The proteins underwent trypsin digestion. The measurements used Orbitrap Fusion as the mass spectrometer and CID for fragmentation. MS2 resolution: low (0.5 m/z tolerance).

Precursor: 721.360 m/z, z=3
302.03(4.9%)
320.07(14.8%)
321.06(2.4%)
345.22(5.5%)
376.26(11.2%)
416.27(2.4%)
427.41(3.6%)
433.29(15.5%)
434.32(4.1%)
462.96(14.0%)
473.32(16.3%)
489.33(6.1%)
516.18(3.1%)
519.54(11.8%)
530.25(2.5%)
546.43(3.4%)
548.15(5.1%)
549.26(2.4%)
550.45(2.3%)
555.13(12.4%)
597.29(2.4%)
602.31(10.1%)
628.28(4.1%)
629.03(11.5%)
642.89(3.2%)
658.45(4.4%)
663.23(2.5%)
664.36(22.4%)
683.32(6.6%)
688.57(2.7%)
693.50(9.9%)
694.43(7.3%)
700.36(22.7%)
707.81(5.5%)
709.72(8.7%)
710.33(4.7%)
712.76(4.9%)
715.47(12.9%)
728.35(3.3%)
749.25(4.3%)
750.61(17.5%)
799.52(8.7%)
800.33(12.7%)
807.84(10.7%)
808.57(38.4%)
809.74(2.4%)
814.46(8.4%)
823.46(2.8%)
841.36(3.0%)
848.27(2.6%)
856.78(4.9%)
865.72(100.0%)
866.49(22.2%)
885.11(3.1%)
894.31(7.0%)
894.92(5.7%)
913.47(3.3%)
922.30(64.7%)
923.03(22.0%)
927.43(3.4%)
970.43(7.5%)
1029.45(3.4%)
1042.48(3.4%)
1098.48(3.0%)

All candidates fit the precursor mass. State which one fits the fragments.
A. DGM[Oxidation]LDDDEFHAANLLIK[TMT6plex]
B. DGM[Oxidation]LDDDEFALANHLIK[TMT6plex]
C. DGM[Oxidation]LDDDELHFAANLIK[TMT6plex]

B; DGM[Oxidation]LDDDEFALANHLIK[TMT6plex]. b and y ion matches: 16 for A, 18 for B and 15 for C.

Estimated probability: 0.99
Peak assignments: 376.26 [y1+ +K[TMT6plex]]; 489.33 [y2+ +I]; 602.31 [y3+ +L]; 462.96 [y6++ +ANH]; 519.54 [y7++ +L]; 555.13 [y8++ +A]; 750.61 [y11++ +DEF]; 807.84 [y12++ +D]; 865.72 [y13++ +D]; 922.30 [y14++ +L]; 664.36 [y15+++ +M[Oxidation]]; 320.07 [b3+ +DGM[Oxidation]]; 433.29 [b4+ +L]; 548.15 [b5+ +D]; 663.23 [b6+ +D]; 530.25 [b5-H2O+]; 715.47 [prec-H2O+++]; 434.32 [b4+ isotope]; 549.26 [b5+ isotope]